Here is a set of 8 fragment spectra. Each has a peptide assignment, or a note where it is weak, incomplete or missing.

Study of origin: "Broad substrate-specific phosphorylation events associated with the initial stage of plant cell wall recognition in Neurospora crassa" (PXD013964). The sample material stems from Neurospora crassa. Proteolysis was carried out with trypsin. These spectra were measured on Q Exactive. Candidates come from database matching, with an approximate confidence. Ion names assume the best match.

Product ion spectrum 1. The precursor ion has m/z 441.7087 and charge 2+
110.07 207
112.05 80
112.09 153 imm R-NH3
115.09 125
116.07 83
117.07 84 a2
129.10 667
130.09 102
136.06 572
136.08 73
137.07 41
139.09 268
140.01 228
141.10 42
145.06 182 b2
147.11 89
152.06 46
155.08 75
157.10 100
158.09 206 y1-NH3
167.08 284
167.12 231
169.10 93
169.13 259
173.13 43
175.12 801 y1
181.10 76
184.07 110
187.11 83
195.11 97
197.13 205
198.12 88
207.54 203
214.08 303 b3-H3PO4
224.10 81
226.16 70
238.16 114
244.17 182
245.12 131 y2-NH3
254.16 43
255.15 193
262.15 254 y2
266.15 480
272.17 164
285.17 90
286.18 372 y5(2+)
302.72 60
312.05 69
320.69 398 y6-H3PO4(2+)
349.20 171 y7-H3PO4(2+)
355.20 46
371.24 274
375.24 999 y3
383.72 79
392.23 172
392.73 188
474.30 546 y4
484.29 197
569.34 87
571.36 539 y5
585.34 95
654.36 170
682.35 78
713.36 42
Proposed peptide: SGS(+79.97)PVISR (0.99)
Precursor error: +2.3 ppm
Cleavages seen: 6 of 7
Source protein: Tuberous sclerosis 1 (NCU08331, V5IMF2)
Position in protein: 894-901

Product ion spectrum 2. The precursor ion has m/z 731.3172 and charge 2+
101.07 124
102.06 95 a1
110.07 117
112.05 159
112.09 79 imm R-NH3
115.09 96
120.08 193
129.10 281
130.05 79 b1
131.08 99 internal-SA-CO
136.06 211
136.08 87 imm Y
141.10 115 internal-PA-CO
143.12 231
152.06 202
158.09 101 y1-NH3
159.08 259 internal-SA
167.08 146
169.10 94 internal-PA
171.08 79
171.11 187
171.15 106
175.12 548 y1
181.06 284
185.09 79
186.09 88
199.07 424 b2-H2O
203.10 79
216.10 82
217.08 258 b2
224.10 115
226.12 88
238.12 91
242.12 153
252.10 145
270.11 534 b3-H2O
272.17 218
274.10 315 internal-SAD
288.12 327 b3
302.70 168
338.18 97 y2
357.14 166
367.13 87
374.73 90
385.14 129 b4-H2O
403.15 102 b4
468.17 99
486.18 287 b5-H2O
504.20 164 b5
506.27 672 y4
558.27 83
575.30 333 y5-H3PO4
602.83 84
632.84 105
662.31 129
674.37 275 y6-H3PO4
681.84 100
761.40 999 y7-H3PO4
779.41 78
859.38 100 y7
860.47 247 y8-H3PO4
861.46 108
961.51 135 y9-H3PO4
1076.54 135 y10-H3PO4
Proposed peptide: (+42.01)-SSADTVSVS(+79.97)PAYR (0.99)
Precursor error: +1.0 ppm
Cleavages seen: 9 of 12
Source protein: Uncharacterized protein (NCU10232, A7UW03)
Position in protein: 2-14

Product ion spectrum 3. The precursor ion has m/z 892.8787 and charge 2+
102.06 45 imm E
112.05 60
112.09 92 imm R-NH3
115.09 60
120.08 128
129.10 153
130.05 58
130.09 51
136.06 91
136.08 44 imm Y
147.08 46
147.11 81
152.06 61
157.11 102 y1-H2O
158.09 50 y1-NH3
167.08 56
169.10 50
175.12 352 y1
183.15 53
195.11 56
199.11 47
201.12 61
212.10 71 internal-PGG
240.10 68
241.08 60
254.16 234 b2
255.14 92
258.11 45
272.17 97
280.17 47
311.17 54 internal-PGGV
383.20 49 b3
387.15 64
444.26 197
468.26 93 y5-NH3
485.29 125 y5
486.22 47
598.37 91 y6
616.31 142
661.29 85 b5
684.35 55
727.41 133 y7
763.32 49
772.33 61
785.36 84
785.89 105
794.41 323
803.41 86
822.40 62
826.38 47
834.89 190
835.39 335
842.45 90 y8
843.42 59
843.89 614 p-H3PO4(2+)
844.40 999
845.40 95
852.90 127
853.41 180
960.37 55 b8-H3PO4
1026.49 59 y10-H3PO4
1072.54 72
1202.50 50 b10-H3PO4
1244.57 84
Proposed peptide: RPEYDS(+79.97)DDELPGGVR (0.99)
Precursor error: +0.8 ppm
Cleavages seen: 8 of 14
Source protein: RNA polymerase-associated protein LEO1 (NCU03315, Q7SEM9)
Position in protein: 317-331

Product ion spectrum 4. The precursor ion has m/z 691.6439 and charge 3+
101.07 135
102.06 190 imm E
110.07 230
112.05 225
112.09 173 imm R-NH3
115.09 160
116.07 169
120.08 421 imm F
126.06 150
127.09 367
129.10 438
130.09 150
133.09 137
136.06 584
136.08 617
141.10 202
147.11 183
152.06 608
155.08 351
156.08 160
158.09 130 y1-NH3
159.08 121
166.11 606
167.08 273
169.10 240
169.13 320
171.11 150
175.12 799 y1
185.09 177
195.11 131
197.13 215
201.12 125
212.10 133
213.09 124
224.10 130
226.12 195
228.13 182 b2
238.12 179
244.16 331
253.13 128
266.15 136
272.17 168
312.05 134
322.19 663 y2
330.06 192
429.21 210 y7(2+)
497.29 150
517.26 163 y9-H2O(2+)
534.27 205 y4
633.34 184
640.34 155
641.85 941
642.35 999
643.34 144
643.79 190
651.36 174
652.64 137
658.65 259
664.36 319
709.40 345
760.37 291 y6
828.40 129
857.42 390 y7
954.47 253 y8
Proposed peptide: LNSSAES(+79.97)PVGPPPPEPDFR (0.65); else LNSS(+79.97)AESPVGPPPPEPDFR (0.10); else LNS(+79.97)SAESPVGPPPPEPDFR (0.10)
Source protein: Ser/Thr protein phosphatase (NCU07590, Q7SBG6)
Position in protein: 22-40

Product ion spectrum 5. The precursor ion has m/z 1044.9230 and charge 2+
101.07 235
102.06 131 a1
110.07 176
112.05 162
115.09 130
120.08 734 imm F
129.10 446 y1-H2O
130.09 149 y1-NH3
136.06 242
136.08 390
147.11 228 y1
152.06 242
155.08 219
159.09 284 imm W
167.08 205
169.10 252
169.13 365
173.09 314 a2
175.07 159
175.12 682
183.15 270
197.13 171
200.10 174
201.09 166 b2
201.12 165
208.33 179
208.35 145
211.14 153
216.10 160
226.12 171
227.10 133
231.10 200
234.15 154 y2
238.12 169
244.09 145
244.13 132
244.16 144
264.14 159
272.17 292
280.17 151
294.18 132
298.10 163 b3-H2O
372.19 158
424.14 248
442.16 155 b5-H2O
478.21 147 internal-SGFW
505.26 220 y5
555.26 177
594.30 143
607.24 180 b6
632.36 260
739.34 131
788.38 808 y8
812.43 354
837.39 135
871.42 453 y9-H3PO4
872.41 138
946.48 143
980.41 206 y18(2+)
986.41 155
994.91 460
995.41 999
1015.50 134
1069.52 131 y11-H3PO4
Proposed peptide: EADSGFWEPTT(+79.97)PGEAEASK (0.80); else EADSGFWEPT(+79.97)TPGEAEASK (0.10); else EADS(+79.97)GFWEPTTPGEAEASK (0.05)
Source protein: BTB domain-containing protein (NCU08847, V5INL1)
Position in protein: 360-378

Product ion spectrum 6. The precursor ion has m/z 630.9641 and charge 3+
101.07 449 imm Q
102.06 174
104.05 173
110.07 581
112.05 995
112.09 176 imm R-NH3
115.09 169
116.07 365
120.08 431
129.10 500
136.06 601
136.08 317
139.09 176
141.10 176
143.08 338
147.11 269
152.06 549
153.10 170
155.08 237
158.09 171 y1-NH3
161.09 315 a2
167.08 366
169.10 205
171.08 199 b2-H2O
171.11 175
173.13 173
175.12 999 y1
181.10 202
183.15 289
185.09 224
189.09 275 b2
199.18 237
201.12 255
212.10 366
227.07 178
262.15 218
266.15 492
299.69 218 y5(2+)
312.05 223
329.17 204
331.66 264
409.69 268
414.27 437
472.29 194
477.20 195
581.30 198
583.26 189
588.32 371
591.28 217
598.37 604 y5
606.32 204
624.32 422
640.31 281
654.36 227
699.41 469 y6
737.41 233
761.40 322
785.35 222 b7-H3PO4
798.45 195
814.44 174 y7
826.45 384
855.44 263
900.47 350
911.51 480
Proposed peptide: STQDRQS(+79.97)PPDTPLNVR (0.85)
Precursor error: +3.8 ppm
Cleavages seen: 5 of 15
Source protein: GAR domain-containing protein (NCU03645, Q1K7P4)
Position in protein: 790-805

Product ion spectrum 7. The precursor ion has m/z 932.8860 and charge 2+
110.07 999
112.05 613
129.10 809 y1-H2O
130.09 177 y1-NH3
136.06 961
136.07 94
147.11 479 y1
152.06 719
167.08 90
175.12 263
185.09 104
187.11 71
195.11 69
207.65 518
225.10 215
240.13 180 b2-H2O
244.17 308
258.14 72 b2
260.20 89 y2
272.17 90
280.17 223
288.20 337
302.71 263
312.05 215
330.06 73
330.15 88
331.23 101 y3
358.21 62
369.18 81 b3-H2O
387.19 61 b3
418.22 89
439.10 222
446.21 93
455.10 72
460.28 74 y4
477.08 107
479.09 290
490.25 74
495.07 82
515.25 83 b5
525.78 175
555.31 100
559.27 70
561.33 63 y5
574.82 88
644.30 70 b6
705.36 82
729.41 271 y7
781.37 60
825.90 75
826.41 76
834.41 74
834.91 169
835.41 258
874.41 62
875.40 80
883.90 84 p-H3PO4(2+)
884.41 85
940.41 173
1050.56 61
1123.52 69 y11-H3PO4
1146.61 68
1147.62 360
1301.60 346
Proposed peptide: KEEGAEGST(+79.97)S(+79.97)PATEALK (0.55); else KEEGAEGS(+79.97)TS(+79.97)PATEALK (0.30); else KEEGAEGS(+79.97)T(+79.97)SPATEALK (0.10)
Source protein: Grp1p (NCU07735, Q7S8Q6)
Position in protein: 175-191

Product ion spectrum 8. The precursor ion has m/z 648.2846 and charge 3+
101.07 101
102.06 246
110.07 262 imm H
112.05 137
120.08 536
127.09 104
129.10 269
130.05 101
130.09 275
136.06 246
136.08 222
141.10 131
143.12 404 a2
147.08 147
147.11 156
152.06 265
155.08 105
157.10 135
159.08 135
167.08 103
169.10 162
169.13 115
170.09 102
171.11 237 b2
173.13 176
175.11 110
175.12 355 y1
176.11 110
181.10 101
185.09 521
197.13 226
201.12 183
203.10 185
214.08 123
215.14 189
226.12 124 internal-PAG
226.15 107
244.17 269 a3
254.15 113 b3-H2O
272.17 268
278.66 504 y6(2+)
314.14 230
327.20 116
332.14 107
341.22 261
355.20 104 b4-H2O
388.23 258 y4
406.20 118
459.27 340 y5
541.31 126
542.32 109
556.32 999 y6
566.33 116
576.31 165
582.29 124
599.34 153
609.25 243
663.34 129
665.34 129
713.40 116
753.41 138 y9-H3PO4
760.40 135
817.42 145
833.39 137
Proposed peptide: GLTTHVT(+79.97)GGSTGS(+79.97)APAGGVR (0.20); else GLTTHVTGGS(+79.97)TGS(+79.97)APAGGVR (0.20); else GLT(+79.97)THVTGGSTGS(+79.97)APAGGVR (0.10); else GLTTHVTGGST(+79.97)GS(+79.97)APAGGVR (0.10)